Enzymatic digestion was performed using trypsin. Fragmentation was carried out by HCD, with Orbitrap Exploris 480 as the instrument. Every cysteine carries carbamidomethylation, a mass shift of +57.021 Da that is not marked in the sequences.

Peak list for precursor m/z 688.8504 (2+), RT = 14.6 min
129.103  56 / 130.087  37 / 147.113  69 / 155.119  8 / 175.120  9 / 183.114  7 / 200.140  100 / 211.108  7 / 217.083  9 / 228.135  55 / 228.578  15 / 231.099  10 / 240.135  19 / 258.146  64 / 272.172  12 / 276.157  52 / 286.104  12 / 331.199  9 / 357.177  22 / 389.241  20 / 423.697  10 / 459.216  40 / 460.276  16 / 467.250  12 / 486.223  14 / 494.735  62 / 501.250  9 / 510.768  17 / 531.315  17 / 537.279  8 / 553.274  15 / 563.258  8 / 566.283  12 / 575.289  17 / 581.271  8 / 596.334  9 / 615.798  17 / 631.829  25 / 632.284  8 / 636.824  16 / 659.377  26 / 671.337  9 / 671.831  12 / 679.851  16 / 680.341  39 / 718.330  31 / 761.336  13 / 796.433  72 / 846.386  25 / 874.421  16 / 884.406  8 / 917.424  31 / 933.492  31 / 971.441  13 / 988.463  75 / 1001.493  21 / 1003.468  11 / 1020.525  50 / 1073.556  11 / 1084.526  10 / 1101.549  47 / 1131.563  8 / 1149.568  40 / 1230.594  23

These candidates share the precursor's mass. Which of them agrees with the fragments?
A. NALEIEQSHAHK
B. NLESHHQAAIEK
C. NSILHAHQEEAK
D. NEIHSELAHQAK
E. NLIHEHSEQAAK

Which one? B, NLESHHQAAIEK. Number of matched b and y ions: 4 for A, 27 for B, 4 for C, 9 for D and 7 for E.

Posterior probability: 99%
Peak identities: 129.103 [y1-H2O], 130.087 [y1-NH3], 147.113 [y1], 200.140 [a2], 211.108 [b2-NH3], 217.083 [internal-ES], 228.135 [b2], 258.146 [y2-H2O], 276.157 [y2], 357.177 [b3], 389.241 [y3], 423.697 [b7++], 459.216 [b8++], 460.276 [y4], 467.250 [y8++], 486.223 [b9-NH3++], 494.735 [b9++], 510.768 [y9++], 531.315 [y5], 553.274 [a5], 563.258 [b5-H2O], 566.283 [y10-H2O++], 575.289 [y10++], 581.271 [b5], 615.798 [b11++], 631.829 [y11++], 659.377 [y6], 679.851 [prec-H2O++], 680.341 [prec-NH3++], 718.330 [b6], 796.433 [y7], 846.386 [b7], 917.424 [b8], 933.492 [y8], 971.441 [b9-NH3], 988.463 [b9], 1020.525 [y9], 1073.556 [a10], 1084.526 [b10-NH3], 1101.549 [b10], 1131.563 [y10-H2O], 1149.568 [y10], 1230.594 [b11]